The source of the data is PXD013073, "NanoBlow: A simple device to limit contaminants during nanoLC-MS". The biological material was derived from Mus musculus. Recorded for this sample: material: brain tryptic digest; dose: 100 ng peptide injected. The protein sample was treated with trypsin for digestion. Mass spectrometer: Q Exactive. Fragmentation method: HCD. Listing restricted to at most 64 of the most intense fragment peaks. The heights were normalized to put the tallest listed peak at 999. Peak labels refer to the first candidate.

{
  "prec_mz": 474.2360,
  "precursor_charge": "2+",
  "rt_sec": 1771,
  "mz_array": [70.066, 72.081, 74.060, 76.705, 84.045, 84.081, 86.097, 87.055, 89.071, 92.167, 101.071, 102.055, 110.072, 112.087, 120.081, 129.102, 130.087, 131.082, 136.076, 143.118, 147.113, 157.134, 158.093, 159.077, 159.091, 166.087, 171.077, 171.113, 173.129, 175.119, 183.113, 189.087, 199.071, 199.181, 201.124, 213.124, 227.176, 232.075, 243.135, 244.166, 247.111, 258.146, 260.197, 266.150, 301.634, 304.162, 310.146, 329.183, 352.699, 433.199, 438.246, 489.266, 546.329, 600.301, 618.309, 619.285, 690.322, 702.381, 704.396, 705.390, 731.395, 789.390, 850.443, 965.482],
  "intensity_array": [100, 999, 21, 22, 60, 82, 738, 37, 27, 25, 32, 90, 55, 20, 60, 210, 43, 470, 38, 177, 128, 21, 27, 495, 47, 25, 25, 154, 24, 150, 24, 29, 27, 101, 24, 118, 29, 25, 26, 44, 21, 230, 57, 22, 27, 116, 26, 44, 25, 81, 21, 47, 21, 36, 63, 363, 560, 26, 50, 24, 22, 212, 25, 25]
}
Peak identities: 175.119 = y1; 304.162 = y2; 619.285 = y4; 310.146 = y4 2+; 690.322 = y5; 789.390 = y6; 159.077 = b2; 258.146 = b3; 329.183 = b4; 158.093 = y1-NH3; 301.634 = y4-NH3 2+; 131.082 = a2; 143.118 = AV-CO internal; 171.113 = AV internal; 72.081 = Imm-V; 84.045 = Imm-E-H2O; 102.055 = Imm-E; 112.087 = Imm-R-NH3; 159.091 = Imm-W
Candidates, best first:
1. SAVAWEER (secure, 99%)
Modified residues: none
Calculated monoisotopic mass: 946.4508 Da
Precursor mass error: +7.0 ppm
Explained intensity: 61%
Bonds covered: 5 of 7
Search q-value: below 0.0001
Protein's organism: Mus musculus
Measured neutral mass: 946.457 Da
Order taken from the database: S1-A2, W5-E6